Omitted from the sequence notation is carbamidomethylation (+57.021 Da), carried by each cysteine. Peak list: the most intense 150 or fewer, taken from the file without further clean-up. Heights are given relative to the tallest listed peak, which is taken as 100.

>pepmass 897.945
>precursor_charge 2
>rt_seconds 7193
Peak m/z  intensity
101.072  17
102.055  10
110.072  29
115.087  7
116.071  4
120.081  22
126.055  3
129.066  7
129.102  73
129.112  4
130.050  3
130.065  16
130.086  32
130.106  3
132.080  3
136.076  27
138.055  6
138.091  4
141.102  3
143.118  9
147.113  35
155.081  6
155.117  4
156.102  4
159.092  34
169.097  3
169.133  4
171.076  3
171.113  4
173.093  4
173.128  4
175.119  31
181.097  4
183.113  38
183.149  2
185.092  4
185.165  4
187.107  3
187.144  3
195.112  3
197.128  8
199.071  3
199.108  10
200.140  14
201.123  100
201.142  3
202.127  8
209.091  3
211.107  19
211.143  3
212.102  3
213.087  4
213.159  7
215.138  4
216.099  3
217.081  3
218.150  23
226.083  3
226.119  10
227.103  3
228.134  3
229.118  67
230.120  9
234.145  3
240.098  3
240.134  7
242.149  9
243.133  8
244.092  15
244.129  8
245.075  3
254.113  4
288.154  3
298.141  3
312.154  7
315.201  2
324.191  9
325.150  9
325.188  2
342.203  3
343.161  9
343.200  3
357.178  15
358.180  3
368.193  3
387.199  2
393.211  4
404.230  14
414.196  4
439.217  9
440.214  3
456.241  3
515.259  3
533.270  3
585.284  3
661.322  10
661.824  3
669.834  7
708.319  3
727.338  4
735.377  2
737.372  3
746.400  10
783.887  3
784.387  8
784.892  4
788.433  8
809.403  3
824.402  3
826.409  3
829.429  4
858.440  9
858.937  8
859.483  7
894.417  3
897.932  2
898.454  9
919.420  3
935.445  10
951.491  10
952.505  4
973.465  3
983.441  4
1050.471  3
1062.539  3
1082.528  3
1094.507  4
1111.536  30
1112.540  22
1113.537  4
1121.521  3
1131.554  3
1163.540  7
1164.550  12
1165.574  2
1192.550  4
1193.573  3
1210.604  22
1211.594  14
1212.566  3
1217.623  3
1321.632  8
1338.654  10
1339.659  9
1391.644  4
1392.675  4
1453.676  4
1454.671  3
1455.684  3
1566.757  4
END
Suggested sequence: EVLDQVCYRVEWAK (prob. 0.99)
Modified residues: only the fixed ones; Monoisotopic mass: 1793.8771 Da; Measured neutral mass: 1793.875 Da; Residues whose order the peaks leave open: E1-V2
Assignments: 147.11 y1, 218.15 y2, 404.23 y3, 533.27 y4, 788.43 y6, 951.49 y7, 1111.54 y8, 1210.60 y9, 1338.65 y10, 669.83 y10++, 1453.68 y11, 727.34 y11++, 1566.76 y12, 783.89 y12++, 229.12 b2, 342.20 b3, 585.28 b5, 1163.54 b9, 1391.64 b11, 129.10 y1-H2O, 130.09 y1-NH3, 200.14 y2-H2O, 387.20 y3-NH3, 515.26 y4-H2O, 1094.51 y8-NH3, 1193.57 y9-NH3, 1321.63 y10-NH3, 661.32 y10-NH3++, 824.40 y13-H2O++, 211.11 b2-H2O, 324.19 b3-H2O, 439.22 b4-H2O, 102.06 a1, 201.12 a2, 185.17 internal VL-CO, 213.16 internal VL, 216.10 internal DQ-CO, 228.13 internal QV, 244.09 internal DQ, 343.16 internal DQV, 357.18 internal LDQ, 456.24 internal VLDQ, 101.07 imm Q, 129.11 imm R, 136.08 imm Y, 159.09 imm W, 201.14 y2-H2O M+1, 202.13 a2 M+1, 230.12 b2 M+1, 358.18 internal LDQ M+1, 661.82 y10-NH3++ M+1, 1112.54 y8 M+1, 1113.54 y8 M+2, 1339.66 y10 M+1, 1454.67 y11 M+1, 1455.68 y11 M+2

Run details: Species of origin: Homo sapiens. Interleukin 1-beta stimulated fibroblasts fractionated into nuclear proteins; bottom-up digestion, data-dependent LC-MS/MS on a Q Exactive Orbitrap, MaxQuant label-free quantification. Sample conditions: material: fibroblast cells; treatment: interleukin 1-beta; extract: nuclear protein fraction; method: data-dependent LC-MS/MS, Q Exactive, label-free. Digestion of the proteins employed trypsin. Fragment ions were generated by HCD.